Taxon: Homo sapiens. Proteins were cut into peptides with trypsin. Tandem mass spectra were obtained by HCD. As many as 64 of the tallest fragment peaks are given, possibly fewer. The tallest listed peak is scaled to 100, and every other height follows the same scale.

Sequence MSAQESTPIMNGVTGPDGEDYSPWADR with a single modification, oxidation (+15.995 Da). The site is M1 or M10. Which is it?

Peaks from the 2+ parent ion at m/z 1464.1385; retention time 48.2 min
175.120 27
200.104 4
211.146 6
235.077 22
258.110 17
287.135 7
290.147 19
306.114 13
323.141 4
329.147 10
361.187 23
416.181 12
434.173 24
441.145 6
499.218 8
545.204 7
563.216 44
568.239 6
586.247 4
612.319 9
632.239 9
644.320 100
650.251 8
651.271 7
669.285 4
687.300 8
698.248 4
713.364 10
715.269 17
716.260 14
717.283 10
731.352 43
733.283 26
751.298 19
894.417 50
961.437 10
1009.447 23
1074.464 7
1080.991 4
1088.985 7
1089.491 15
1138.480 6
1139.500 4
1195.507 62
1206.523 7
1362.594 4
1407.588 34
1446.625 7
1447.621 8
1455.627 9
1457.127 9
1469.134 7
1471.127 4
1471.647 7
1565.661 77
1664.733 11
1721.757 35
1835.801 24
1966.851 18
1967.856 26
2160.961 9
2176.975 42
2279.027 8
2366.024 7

Localized to M1: M(ox)SAQESTPIMNGVTGPDGEDYSPWADR. ion(s): b4 at 434.173, b5 at 563.216 and y20 at 2176.975 | fits: M1 | does not fit: M10.

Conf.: 99%
Identified fragments:
y1 175.12
y2 290.15
y3 361.19
y5 644.32
y6 731.35
y7 894.42
y8 1009.45
y9 1138.48
y10 1195.51
y12 1407.59
y14 1565.66
y15 1664.73
y16 1721.76
y17 1835.80
y18 1966.85
y20 2176.98
y20^2 1088.99
b2 235.08
b3 306.11
b4 434.17
b5 563.22
b6 650.25
b7 751.30
b9 961.44
b11 1206.52
b5-CH4SO 499.22
b5-H2O 545.20
b6-CH4SO 586.25
b6-H2O 632.24
b7-CH4SO 687.30
b7-H2O 733.28
b10-H2O 1074.46
b14-NH3 1446.63
precursor-NH3^2 1455.63
internal AQ 200.10
internal PI 211.15
internal QE 258.11
internal SAQ 287.14
internal AQE 329.15
internal SAQE 416.18
internal PIMNGV 612.32
y20^2 isotope 1089.49
b14-NH3 isotope 1447.62
y18 isotope 1967.86